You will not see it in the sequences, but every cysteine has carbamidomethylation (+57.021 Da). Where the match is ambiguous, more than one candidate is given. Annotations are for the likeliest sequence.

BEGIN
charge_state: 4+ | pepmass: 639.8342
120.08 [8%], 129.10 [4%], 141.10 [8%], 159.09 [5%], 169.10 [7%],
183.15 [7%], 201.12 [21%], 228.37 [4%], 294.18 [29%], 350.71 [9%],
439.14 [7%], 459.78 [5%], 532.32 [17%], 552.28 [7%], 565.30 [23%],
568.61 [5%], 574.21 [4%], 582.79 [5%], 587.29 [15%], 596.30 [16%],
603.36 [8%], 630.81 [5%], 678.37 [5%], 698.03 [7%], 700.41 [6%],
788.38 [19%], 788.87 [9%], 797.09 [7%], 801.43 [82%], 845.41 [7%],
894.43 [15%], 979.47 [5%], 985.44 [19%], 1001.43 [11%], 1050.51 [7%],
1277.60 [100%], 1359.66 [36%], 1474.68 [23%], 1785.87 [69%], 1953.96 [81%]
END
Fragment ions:
801.43 → y6
587.29 → y9^2
1359.66 → y10
1474.68 → y11
788.38 → y12^2
1785.87 → y14
1953.96 → y16
169.10 → b2
603.36 → b6
700.41 → b7
350.71 → b7^2
141.10 → a2
532.32 → internal-PALLH
120.08 → imm(F)
159.09 → imm(W)
Assignment: APALLHPAPLTDWAWDPFRPER - 90%
Theoretical neutral mass: 2555.3074 Da; Mass error: +0.1 ppm; Share of listed intensity explained: 54%; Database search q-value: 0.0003; Protein match: Coronin (LOC113491793, A0A7E5V8Z5); Observed mass: 2555.308 Da; Order not fixed by the main ion series: A1-P2, A3-H6, P9-L10, A14-D16, P17-R22

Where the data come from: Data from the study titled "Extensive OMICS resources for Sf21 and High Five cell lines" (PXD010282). The study covers Spodoptera frugiperda and Trichoplusia ni. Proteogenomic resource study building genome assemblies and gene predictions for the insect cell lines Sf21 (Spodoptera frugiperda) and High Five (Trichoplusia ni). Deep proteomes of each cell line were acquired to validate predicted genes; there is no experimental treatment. Experimental condition: strain: High Five; material: cells; extract: tryptic peptides, high pH reversed-phase prefractionated; method: MaxQuant Andromeda peak list, HCD FTMS. The protein sample was treated with trypsin for digestion. Note that fragments of known charge are reported as if singly charged.